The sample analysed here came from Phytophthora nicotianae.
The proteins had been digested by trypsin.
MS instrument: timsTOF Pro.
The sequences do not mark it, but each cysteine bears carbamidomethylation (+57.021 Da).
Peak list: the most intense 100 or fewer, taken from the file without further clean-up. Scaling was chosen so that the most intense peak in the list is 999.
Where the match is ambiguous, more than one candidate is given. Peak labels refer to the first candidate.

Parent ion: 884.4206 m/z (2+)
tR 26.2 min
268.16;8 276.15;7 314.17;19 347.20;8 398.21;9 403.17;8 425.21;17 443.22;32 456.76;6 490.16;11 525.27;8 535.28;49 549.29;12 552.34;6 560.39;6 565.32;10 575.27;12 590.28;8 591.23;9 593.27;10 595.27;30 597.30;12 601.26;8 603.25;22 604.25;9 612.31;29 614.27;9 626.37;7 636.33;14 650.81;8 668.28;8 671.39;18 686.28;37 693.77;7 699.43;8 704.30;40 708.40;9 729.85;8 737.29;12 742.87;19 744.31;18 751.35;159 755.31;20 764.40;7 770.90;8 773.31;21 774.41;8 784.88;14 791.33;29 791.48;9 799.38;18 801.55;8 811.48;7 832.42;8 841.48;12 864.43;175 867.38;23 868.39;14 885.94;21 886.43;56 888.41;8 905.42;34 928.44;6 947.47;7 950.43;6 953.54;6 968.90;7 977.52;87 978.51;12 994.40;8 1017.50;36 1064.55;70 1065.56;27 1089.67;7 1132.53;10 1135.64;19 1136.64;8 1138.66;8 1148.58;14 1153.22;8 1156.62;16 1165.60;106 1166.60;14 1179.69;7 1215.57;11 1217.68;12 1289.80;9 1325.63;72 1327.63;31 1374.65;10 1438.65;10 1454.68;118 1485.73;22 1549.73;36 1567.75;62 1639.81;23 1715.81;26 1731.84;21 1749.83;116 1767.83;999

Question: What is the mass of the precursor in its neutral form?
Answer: The calculation (m/z − 1.00728) × 2 returns 1766.827 Da.

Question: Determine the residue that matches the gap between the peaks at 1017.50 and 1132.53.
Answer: The difference is 115.03, which corresponds to aspartate (D), residue mass 115.03.

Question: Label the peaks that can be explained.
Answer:
ion	m/z
y2 +EK	276.15
y5 +SAT	535.28
y6 +T	636.33
y7 +D	751.35
y8 +L	864.43
y9 +L	977.52
y10 +S	1064.55
y11 +T	1165.60
y12 +C	1325.63
y13 +E	1454.68
y14 +I	1567.75
b3 +EAI	314.17
b4 +E	443.22
b5 +C	603.25
b6 +T	704.30
b7 +S	791.33
b9 +LL	1017.50
b10 +D	1132.53
y11-NH3	1148.58
y14-H2O	1549.73
b4-H2O	425.21
b6-H2O	686.28
b7-H2O	773.31
b11-H2O	1215.57
parent	1767.83
int. IEC	403.17
b5 iso1	604.25
y9 iso1	978.51
y10 iso1	1065.56
y11 iso1	1166.60

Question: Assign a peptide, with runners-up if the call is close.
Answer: {"EAIECTSLLDTSATEK": "99%"}

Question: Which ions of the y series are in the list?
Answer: y2, y5, y6, y7, y8, y9, y10, y11, y12, y13 and y14.

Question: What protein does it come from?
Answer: Carbohydrate-binding domain-containing protein (L914_18543, W2MDE8), residues 355 to 370 (not unique: other genes encoding it, 4).

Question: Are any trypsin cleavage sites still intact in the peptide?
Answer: No missed sites.